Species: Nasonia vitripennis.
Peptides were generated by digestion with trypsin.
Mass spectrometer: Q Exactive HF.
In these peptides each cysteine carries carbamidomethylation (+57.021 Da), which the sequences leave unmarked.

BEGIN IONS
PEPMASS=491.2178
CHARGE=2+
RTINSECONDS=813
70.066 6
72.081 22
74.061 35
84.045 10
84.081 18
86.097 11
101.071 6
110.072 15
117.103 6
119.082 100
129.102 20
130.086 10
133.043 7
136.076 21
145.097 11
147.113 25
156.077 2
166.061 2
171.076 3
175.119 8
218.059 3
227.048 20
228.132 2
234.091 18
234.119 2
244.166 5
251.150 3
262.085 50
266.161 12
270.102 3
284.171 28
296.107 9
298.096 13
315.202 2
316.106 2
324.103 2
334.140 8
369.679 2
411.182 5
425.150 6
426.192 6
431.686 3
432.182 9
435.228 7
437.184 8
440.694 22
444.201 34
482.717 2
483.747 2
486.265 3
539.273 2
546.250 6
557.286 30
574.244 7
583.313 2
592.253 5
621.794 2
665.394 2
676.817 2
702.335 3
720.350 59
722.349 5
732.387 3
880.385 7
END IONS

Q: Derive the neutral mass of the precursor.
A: Neutral mass = 2 × (m/z − 1.00728) = 980.421 Da.

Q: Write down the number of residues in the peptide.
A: 7 residues long.

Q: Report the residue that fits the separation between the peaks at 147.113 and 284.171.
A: Difference 137.058, in line with histidine (H) (residue mass 137.059).

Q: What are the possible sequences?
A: TCYICHK
Confidence: 0.99

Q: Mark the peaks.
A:
y5: 720.35
b2: 262.09
a1: 74.06
y3: 444.20
y4: 557.29
y2: 284.17
y1: 147.11
y6++: 440.69
Y immonium: 136.08
y1-H2O: 129.10
a2: 234.09
K-NH3 immonium: 84.08
H immonium: 110.07
CH internal: 298.10
y2-H2O: 266.16
L/I immonium: 86.10
y1-NH3: 130.09
CY-CO internal: 296.11
y6-NH3++: 432.18
CYI internal: 437.18
YICH internal: 574.24
y6: 880.39
C(cam) immonium: 133.04
b3: 425.15
y3-H2O: 426.19
ICH internal: 411.18
CH-CO internal: 270.10
CY internal: 324.10
y4-H2O: 539.27

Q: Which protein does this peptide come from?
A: CCHC-type domain-containing protein (100114151, A0A7M7HBL7), residues 142 to 148.